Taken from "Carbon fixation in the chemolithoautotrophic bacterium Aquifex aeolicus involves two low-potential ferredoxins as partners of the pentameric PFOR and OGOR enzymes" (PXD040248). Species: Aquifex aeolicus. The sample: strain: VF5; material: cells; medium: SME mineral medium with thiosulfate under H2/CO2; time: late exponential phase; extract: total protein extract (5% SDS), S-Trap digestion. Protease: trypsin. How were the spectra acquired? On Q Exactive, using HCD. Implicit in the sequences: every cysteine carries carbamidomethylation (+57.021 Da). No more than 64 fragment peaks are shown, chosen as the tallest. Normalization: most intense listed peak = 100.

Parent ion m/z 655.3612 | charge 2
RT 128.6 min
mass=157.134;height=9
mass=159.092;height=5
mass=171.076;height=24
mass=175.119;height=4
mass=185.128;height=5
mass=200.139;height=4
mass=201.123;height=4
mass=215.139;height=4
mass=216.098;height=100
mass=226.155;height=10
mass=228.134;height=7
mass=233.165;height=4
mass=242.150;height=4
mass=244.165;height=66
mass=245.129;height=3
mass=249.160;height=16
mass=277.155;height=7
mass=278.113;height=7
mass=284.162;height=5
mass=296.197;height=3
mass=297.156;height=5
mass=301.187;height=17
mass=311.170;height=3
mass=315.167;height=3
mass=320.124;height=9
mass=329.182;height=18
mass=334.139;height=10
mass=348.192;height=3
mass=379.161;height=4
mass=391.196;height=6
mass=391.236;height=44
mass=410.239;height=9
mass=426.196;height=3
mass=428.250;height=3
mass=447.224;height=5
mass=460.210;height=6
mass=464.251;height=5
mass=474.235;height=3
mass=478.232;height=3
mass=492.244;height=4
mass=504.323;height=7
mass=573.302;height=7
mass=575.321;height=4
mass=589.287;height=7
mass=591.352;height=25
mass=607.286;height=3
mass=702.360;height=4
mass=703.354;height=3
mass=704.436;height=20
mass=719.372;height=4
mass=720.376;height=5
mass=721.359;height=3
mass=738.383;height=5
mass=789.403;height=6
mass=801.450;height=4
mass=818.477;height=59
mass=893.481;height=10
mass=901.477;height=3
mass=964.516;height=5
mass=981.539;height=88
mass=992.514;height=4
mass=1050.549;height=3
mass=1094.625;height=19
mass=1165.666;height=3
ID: SGALYNLSIFPK
Match confidence: very high
Modifications: none | Molecular formula: C62H96N14O17 | Mass error: +0.0 ppm | Share of listed intensity explained: 79% | Bond coverage: 9 of 11 | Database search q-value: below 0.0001 | Measured neutral mass: 1308.708 Da | Order not shown by the fragments: S1-G2, P11-K12
Ion assignments:
157.134,int(AL-CO)
185.128,int(AL)
200.139,int(NL-CO)
201.123,int(LS)
216.098,b(3)
226.155,y(2)-H2O
228.134,int(NL)
242.150,int(GAL)
244.165,y(2)
245.129,int(FP)
249.160,int(LY-CO)
277.155,int(LY)
278.113,int(YN)
297.156,int(NLS-H2O)
301.187,a(4)
311.170,b(4)-H2O
315.167,int(NLS)
329.182,b(4)
348.192,int(ALY)
391.196,int(LYN)
391.236,y(3)
428.250,int(NLSI)
464.251,a(5)
474.235,b(5)-H2O
478.232,int(YNLS)
492.244,b(5)
504.323,y(4)
591.352,y(5)
704.436,y(6)
719.372,b(7)
801.450,y(7)-NH3
818.477,y(7)
901.477,b(9)-H2O
964.516,y(8)-NH3
981.539,y(8)
1094.625,y(9)
1165.666,y(10)